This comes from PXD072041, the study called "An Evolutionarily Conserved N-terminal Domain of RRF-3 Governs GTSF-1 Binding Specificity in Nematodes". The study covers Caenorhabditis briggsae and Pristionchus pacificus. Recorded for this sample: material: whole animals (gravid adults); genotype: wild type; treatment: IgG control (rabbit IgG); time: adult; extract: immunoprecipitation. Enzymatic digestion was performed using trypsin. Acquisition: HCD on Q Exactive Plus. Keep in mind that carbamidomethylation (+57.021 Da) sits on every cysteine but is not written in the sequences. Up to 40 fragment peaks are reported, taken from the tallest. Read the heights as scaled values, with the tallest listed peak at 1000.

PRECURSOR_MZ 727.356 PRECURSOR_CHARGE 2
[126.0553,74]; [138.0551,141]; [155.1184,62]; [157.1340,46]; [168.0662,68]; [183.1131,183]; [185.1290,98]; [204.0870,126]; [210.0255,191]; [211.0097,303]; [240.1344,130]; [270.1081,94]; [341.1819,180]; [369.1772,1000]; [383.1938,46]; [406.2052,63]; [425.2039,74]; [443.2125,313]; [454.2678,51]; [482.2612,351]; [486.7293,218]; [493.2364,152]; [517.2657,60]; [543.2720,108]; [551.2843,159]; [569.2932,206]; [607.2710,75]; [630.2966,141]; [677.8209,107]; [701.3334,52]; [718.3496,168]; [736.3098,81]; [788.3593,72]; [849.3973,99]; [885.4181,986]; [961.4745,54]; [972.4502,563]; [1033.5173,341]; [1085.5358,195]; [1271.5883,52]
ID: [Delta:H(2)C(2)]-VGGELSPSAHSSSGR
Confidence: more likely than not, 75%
Other candidates: none in contention
Observed mass: 1452.697 Da
Annotated peaks: 155.1184 a2; 183.1131 b2; 240.1344 b3; 341.1819 a4; 369.1772 b4; 406.2052 y4; 443.2125 y9²⁺; 454.2678 a5; 482.2612 b5; 486.7293 y10²⁺; 493.2364 y5; 543.2720 y11²⁺; 551.2843 b6-H2O; 569.2932 b6; 630.2966 y6; 701.3334 y7; 718.3496 precursor-H2O²⁺; 788.3593 y8; 885.4181 y9; 961.4745 b10; 972.4502 y10; 1085.5358 y11; 1271.5883 y13